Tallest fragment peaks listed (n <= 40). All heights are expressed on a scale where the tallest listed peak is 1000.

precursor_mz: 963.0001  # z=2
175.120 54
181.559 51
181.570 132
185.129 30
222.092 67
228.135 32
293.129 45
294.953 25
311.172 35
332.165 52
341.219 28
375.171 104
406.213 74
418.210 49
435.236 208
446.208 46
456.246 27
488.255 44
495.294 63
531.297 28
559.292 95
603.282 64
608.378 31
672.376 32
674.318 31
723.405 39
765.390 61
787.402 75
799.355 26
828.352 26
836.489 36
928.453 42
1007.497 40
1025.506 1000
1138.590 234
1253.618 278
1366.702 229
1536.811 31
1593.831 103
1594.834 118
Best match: LAM[Oxidation]GK[Acetyl]LDIPYGSSVPYR, probability 99%
PTMs: oxidation on M3 and acetylation on K5
Molecular formula: C87H137N21O26S
Calculated monoisotopic mass: 1923.9764 Da
Error: +4.8 ppm
Share of listed intensity explained: 85%
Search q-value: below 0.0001
Protein's organism: Saccharomyces cerevisiae
Measured neutral mass: 1923.986 Da
Assigned peaks: 175.120 (y1+), 435.236 (y3+), 765.390 (y7+), 928.453 (y8+), 1025.506 (y9+), 1138.590 (y10+), 1253.618 (y11+), 1366.702 (y12+), 1536.811 (y13+), 1593.831 (y14+), 185.129 (b2+), 332.165 (b3+), 559.292 (b5+), 672.376 (b6+), 787.402 (b7+), 418.210 (y3-NH3+), 1007.497 (y9-H2O+), 495.294 (b5-CH4SO+), 608.378 (b6-CH4SO+), 723.405 (b7-CH4SO+), 836.489 (b8-CH4SO+), 531.297 (a5+), 228.135 (int. GK[Acetyl]), 341.219 (int. GK[Acetyl]L), 375.171 (int. M[Oxidation]GK[Acetyl]), 446.208 (int. AM[Oxidation]GK[Acetyl]), 456.246 (int. GK[Acetyl]LD), 488.255 (int. M[Oxidation]GK[Acetyl]L), 1594.834 (y14+ isotope)

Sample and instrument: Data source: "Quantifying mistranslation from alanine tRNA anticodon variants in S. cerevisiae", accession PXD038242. The sample is from Saccharomyces cerevisiae. Sample details: material: cells; medium: medium lacking leucine and uracil. Digestion: trypsin. Note that the data were acquired on Orbitrap Eclipse with HCD fragmentation.